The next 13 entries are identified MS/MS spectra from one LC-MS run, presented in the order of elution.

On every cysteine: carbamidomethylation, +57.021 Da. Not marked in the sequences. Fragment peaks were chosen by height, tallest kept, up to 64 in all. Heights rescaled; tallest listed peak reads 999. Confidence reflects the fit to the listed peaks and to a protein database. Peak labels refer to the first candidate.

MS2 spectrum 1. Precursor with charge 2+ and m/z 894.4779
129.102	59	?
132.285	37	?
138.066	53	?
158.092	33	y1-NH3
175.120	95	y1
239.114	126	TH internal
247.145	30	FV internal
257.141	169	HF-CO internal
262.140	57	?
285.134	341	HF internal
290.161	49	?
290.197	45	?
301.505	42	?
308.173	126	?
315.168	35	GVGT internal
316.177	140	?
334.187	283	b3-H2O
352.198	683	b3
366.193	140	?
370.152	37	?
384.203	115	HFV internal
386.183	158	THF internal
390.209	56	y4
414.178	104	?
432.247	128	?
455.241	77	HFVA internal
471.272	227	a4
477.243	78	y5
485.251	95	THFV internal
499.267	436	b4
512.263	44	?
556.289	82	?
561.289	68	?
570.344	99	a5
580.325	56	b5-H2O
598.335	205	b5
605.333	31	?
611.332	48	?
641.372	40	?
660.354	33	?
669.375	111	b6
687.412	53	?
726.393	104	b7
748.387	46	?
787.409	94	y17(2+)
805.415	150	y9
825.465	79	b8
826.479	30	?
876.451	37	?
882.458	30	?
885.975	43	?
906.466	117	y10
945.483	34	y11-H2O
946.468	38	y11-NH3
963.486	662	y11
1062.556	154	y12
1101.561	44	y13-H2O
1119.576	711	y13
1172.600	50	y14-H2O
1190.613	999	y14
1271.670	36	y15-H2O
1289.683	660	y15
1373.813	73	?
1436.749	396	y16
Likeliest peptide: ITHFVAGVGTGGTISGTGR (99%)
Modified residues: none | Calculated monoisotopic mass: 1786.9326 Da

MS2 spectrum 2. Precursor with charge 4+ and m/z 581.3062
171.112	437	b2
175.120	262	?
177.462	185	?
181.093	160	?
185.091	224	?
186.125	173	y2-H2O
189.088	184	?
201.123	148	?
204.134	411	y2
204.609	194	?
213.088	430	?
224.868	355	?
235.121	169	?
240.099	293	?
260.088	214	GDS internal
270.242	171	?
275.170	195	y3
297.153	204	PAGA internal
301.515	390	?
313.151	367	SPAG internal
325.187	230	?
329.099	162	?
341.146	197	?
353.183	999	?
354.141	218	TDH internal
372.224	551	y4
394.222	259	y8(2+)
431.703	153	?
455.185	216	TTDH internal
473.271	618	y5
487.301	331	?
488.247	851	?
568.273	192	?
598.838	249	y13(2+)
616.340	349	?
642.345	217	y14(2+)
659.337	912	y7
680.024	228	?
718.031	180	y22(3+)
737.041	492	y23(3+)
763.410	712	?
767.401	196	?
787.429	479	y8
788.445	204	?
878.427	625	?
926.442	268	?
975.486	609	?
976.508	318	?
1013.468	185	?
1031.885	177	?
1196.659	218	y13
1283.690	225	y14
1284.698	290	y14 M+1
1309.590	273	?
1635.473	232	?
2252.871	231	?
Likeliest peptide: LGDSVTTDHISPAGAIKADTPAGK (90%)
Modified residues: none | Calculated monoisotopic mass: 2321.1863 Da

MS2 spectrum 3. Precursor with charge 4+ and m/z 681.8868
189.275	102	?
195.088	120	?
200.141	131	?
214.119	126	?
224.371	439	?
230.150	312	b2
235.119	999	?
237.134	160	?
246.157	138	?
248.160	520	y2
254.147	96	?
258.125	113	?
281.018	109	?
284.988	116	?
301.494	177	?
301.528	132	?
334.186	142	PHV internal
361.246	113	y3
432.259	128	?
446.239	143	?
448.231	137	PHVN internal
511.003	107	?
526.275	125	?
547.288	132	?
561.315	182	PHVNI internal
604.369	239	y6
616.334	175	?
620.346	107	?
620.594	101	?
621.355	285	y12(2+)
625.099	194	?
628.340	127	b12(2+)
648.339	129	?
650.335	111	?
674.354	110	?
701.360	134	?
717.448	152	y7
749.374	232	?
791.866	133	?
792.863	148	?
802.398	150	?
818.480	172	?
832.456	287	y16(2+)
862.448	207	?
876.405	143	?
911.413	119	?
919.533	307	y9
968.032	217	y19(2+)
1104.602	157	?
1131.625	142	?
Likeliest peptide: TKPHVNIGTIGHIDHGKTTLTAAITK (90%)
Modified residues: none | Calculated monoisotopic mass: 2723.5082 Da

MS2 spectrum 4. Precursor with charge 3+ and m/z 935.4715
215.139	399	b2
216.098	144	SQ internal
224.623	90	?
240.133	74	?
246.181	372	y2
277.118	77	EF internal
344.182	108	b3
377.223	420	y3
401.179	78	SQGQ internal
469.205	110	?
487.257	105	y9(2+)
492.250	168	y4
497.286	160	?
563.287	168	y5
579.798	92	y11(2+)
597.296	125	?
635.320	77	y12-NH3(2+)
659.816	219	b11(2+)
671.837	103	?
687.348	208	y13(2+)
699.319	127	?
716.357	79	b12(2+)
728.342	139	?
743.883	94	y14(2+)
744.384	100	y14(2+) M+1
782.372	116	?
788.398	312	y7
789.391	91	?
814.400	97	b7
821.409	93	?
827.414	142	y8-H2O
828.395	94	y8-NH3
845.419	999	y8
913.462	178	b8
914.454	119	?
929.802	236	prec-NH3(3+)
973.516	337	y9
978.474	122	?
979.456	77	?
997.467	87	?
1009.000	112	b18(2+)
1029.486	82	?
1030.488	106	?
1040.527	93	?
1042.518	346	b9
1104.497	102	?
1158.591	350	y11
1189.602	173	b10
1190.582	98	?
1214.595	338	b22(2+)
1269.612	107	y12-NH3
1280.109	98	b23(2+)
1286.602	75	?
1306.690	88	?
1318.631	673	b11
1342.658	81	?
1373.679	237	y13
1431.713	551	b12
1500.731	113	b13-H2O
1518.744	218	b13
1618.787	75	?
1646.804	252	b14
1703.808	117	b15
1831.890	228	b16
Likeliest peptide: TLEEGQRVEFEISQGQKGPQADMVK (99%)
Modified residues: none | Calculated monoisotopic mass: 2803.3811 Da

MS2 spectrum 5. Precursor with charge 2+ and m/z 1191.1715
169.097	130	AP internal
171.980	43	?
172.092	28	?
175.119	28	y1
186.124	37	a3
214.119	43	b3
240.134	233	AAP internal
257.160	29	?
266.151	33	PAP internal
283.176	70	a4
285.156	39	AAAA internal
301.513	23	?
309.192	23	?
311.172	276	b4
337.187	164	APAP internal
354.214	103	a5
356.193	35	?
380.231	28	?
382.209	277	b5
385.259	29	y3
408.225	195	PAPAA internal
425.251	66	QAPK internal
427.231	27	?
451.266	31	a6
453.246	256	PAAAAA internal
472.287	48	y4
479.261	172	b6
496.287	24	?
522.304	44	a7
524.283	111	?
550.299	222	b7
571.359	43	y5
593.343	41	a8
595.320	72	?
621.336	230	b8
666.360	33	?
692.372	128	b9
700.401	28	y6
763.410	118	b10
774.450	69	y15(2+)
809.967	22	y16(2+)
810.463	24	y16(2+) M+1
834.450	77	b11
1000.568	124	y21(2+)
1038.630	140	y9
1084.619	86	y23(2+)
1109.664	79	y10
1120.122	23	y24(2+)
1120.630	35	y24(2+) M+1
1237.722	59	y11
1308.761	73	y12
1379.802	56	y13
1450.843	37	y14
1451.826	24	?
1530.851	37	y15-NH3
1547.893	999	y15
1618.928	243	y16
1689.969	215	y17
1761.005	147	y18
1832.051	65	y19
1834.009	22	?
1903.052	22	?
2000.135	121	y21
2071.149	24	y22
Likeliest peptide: AAAPAPAAAAAPAAAQAPKLEVSPLR (99%)
Modified residues: none | Calculated monoisotopic mass: 2380.3227 Da

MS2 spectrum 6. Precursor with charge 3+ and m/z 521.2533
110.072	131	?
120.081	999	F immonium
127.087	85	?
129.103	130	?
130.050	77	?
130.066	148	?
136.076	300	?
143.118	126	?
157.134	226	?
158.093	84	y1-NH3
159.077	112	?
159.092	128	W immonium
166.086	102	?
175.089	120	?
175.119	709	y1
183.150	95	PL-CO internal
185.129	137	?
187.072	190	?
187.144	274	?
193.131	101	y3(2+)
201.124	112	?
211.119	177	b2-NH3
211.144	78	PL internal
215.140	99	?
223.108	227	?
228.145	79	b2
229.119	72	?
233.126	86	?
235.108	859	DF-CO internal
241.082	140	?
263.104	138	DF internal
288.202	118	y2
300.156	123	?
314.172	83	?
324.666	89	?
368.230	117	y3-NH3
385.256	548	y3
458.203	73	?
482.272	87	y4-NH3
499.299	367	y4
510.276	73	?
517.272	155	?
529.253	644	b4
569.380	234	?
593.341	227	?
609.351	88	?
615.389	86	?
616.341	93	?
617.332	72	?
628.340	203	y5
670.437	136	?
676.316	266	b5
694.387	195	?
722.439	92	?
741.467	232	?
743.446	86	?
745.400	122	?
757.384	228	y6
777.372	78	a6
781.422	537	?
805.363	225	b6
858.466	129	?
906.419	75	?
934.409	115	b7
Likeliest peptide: ARWDFEEENPLR (99%)
Modified residues: none | Calculated monoisotopic mass: 1560.7321 Da

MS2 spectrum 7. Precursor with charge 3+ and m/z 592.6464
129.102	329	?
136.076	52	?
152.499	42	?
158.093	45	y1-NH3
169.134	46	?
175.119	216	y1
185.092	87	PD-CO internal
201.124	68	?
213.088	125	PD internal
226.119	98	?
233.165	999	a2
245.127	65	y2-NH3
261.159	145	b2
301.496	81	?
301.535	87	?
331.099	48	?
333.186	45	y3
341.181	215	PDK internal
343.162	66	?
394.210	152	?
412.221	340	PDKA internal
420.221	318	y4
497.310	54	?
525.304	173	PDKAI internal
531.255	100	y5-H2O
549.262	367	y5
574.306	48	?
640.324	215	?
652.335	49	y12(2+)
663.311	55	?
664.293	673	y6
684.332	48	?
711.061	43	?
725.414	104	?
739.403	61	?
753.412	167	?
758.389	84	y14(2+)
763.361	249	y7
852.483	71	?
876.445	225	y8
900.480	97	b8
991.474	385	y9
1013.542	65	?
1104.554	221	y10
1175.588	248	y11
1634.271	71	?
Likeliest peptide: FLPDKAIDLVDESASR (99%)
Modified residues: none | Calculated monoisotopic mass: 1774.9101 Da

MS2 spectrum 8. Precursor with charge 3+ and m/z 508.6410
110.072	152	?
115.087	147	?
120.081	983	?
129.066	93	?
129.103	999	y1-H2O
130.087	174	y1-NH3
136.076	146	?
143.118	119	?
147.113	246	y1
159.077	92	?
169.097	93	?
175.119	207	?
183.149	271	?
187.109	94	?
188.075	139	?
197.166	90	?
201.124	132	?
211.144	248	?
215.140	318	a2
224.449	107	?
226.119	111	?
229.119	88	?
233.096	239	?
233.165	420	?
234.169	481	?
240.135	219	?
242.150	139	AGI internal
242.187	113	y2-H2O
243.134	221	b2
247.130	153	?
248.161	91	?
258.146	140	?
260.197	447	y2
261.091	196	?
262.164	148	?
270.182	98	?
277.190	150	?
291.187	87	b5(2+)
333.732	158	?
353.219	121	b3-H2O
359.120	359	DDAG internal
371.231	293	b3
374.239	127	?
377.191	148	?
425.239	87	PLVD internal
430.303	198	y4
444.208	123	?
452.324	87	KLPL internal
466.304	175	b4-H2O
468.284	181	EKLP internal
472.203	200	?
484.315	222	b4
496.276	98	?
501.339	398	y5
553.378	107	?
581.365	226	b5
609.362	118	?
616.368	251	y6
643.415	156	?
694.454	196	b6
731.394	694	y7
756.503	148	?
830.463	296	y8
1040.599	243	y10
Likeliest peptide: IEKLPLVDDAGILK (99%)
Modified residues: none | Calculated monoisotopic mass: 1522.8970 Da

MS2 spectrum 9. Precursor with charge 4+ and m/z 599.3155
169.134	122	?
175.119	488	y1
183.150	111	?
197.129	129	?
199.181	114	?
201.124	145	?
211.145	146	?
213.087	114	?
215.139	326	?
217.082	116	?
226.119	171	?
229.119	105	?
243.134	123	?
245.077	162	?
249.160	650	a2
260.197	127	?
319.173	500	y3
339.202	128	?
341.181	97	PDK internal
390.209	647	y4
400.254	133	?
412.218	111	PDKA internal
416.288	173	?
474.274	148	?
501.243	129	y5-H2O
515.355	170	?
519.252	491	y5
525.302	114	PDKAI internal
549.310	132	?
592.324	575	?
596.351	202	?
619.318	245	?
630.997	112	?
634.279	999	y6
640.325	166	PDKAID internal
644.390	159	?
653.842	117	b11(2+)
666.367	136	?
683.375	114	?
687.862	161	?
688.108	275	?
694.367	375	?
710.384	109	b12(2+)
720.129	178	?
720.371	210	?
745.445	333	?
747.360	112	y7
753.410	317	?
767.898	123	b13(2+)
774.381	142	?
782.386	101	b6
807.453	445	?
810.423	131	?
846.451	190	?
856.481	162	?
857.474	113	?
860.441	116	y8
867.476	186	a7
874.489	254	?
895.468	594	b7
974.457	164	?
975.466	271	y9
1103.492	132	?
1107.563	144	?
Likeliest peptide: YISDRFLPDKAIDLIDEAGSR (99%)
Modified residues: none | Calculated monoisotopic mass: 2393.2227 Da
Probably co-isolated: LPHAAGFLIETEVGVLK [z=3] - 211.145 is b2, 260.197 is y2, 416.288 is y4, 515.355 is y5, 694.367 is b7, 745.445 is y7, 807.453 is b8, 874.489 is y8

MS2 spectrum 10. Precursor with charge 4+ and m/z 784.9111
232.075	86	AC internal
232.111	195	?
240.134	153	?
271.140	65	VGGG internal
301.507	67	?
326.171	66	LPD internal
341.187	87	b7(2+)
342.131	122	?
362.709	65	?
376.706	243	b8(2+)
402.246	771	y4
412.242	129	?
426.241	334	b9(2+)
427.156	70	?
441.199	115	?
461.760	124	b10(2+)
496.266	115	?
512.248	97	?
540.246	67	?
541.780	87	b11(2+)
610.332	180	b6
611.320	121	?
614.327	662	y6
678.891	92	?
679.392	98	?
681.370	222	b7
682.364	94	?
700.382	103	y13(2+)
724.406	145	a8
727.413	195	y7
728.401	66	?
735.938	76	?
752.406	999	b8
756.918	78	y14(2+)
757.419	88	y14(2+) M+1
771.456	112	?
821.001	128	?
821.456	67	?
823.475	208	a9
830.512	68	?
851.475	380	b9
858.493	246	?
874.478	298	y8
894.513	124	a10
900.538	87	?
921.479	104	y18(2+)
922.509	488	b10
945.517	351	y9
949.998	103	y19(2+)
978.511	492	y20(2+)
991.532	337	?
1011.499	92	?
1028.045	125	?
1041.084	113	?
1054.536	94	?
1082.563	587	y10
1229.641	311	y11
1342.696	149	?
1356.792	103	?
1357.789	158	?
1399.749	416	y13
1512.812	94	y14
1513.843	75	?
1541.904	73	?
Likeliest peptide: AGRLPDAAVACVGGGSNAIGLFHAFIPDAGVR (99%)
Modified residues: only the fixed ones | Calculated monoisotopic mass: 3135.6036 Da

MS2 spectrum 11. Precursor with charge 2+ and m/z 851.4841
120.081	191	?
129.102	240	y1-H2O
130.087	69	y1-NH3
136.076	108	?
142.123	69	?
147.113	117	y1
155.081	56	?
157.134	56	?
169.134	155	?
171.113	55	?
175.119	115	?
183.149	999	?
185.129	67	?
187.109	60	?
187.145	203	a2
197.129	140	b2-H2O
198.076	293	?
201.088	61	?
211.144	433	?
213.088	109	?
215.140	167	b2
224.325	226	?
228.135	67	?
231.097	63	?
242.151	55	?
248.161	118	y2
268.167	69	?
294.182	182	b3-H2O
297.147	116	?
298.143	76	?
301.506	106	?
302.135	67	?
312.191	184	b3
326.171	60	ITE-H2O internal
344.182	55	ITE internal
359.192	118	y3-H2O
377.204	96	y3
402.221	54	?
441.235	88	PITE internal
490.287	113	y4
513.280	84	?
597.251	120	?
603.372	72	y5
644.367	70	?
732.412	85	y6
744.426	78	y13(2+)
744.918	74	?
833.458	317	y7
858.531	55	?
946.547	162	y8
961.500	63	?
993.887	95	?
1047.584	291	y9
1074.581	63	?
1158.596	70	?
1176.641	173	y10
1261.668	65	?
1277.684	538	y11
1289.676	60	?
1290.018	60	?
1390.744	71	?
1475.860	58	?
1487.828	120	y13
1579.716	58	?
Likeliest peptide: LTPITETLTELLETK (99%)
Modified residues: none | Calculated monoisotopic mass: 1700.9448 Da

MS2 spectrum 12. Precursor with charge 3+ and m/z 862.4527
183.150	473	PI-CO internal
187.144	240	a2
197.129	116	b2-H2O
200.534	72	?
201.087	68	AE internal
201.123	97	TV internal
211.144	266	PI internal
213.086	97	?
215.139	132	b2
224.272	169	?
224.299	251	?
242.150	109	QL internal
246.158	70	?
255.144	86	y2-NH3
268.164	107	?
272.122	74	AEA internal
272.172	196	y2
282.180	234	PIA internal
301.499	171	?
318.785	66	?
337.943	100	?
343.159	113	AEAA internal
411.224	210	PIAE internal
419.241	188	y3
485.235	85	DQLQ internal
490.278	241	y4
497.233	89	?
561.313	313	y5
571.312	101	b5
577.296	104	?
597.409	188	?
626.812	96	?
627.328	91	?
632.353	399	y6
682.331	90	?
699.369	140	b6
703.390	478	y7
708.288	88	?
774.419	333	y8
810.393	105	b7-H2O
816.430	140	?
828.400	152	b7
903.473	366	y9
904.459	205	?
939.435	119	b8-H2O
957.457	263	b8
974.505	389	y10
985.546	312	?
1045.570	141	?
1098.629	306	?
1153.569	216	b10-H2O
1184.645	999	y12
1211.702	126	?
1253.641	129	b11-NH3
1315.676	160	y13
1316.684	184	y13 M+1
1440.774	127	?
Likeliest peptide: TLDQLQEELTVMPIAEAAAAAFPR (99%)
Modified residues: none | Calculated monoisotopic mass: 2584.3207 Da

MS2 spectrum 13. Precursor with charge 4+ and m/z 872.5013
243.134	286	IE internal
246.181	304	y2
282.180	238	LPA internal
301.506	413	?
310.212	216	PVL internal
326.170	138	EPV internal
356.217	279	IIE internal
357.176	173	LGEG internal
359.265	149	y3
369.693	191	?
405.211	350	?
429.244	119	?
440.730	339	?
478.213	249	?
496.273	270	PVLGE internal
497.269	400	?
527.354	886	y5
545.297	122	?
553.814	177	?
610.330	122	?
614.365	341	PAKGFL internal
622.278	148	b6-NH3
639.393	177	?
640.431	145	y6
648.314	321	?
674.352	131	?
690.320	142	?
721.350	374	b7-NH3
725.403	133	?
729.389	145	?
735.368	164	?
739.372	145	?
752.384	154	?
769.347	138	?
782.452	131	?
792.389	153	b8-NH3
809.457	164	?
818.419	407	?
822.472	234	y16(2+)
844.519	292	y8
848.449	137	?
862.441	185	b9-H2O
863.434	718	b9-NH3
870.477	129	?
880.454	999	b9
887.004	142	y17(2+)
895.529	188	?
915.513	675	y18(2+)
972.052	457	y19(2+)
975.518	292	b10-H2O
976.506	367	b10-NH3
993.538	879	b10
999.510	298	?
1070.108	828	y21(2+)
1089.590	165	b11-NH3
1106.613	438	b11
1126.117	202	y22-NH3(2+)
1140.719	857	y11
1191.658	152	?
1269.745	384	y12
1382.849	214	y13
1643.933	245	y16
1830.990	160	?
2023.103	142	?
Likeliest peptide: QIGPENVAAIIIEPVLGEGGFIEPAKGFLPAIVK (90%)
Modified residues: none | Calculated monoisotopic mass: 3485.9538 Da

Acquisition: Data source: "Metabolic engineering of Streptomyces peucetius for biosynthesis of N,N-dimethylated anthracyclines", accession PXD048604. This one is from Streptomyces peucetius subsp. caesius. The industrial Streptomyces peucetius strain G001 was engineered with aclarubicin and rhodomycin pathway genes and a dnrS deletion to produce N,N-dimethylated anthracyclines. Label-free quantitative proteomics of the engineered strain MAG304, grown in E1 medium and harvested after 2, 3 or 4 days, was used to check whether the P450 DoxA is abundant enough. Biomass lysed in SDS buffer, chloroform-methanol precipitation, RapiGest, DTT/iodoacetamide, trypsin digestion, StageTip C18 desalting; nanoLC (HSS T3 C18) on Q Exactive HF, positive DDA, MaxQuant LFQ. The proteins underwent trypsin digestion. These are HCD spectra acquired on Q Exactive HF.